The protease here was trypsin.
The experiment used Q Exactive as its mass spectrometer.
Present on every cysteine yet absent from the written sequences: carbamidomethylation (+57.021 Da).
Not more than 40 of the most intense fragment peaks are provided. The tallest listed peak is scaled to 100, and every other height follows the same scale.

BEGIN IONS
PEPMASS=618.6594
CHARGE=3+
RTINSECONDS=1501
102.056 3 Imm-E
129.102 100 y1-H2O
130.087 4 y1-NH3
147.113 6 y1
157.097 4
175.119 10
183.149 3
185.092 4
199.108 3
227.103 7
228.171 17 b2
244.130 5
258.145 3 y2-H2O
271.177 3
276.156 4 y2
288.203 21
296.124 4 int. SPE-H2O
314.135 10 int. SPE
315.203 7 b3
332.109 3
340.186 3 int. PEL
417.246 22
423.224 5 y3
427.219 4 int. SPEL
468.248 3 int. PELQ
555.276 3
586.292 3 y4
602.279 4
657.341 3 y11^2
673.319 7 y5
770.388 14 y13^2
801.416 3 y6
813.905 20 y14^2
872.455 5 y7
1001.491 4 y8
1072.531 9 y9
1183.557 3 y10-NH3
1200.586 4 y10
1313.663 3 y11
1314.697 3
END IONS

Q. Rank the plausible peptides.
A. VKSPELQAEAKSYFEK
Estimated probability: 99%
Other contenders: n/a

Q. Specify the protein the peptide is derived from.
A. Apolipoprotein A-II (APOA2, P02652), residues 52 to 67.

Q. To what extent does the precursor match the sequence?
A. The calculated m/z comes out at 618.6596, for an error of -0.4 ppm.